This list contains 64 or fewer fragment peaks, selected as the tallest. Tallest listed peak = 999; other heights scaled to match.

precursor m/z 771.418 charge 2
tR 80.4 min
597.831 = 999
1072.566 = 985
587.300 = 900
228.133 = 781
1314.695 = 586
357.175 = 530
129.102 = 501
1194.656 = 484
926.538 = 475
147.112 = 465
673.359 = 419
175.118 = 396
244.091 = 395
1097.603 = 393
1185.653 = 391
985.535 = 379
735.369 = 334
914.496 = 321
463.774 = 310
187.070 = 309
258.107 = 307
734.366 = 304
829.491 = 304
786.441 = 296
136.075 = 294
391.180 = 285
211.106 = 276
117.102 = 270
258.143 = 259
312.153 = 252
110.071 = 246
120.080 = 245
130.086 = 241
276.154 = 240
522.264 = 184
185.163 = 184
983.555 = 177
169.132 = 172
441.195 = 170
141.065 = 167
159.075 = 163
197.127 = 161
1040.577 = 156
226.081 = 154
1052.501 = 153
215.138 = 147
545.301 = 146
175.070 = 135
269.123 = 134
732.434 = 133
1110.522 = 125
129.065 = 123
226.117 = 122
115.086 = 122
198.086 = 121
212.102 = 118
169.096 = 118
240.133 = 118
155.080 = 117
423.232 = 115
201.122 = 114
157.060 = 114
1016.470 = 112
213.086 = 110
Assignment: VQELSAQIQELQR 99%
Formula: C65H112N20O23 | Share of listed intensity explained: 30% | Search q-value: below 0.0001 | Protein match: Structural maintenance of chromosomes protein (SMC2, A0A671YH47) | Location: 274-286 | Taxon: Sparus aurata | Observed mass: 1540.821 Da | Residues whose order the peaks leave open: V1-Q2, E10-Q12
Fragment assignments:
597.831 = 999 (unknown)
1072.566 = 985 (y9)
587.300 = 900 (unknown)
228.133 = 781 (b2)
1314.695 = 586 (y11)
357.175 = 530 (b3)
129.102 = 501 (unknown)
1194.656 = 484 (unknown)
926.538 = 475 (unknown)
147.112 = 465 (unknown)
673.359 = 419 (y5)
175.118 = 396 (y1)
244.091 = 395 (unknown)
1097.603 = 393 (unknown)
1185.653 = 391 (y10)
985.535 = 379 (y8)
735.369 = 334 (unknown)
914.496 = 321 (y7)
463.774 = 310 (unknown)
187.070 = 309 (unknown)
258.107 = 307 (unknown)
734.366 = 304 (unknown)
829.491 = 304 (unknown)
786.441 = 296 (y6)
136.075 = 294 (unknown)
391.180 = 285 (unknown)
211.106 = 276 (b2-NH3)
117.102 = 270 (unknown)
258.143 = 259 (unknown)
312.153 = 252 (unknown)
110.071 = 246 (unknown)
120.080 = 245 (unknown)
130.086 = 241 (unknown)
276.154 = 240 (unknown)
522.264 = 184 (unknown)
185.163 = 184 (unknown)
983.555 = 177 (unknown)
169.132 = 172 (unknown)
441.195 = 170 (unknown)
141.065 = 167 (unknown)
159.075 = 163 (unknown)
197.127 = 161 (unknown)
1040.577 = 156 (unknown)
226.081 = 154 (unknown)
1052.501 = 153 (unknown)
215.138 = 147 (unknown)
545.301 = 146 (y4)
175.070 = 135 (unknown)
269.123 = 134 (unknown)
732.434 = 133 (unknown)
1110.522 = 125 (unknown)
129.065 = 123 (unknown)
226.117 = 122 (unknown)
115.086 = 122 (unknown)
198.086 = 121 (unknown)
212.102 = 118 (unknown)
169.096 = 118 (unknown)
240.133 = 118 (unknown)
155.080 = 117 (unknown)
423.232 = 115 (unknown)
201.122 = 114 (unknown)
157.060 = 114 (unknown)
1016.470 = 112 (unknown)
213.086 = 110 (unknown)
Another precursor seems to contribute: SSSSPGGGPPPIVTFR, charge 2, m/z 771.90; its peaks: b2 175.070, y3 423.232, y6 732.434, y7 829.491, y8 926.538, y9 983.555, y10 1040.577, y11 1097.603, y12 1194.656

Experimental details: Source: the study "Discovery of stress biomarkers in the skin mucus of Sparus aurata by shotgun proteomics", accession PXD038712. Material from Sparus aurata was analysed. Conditions of this sample: material: skin mucus; treatment: hypoxia. The enzyme used for digestion was trypsin. These spectra were measured on Q Exactive.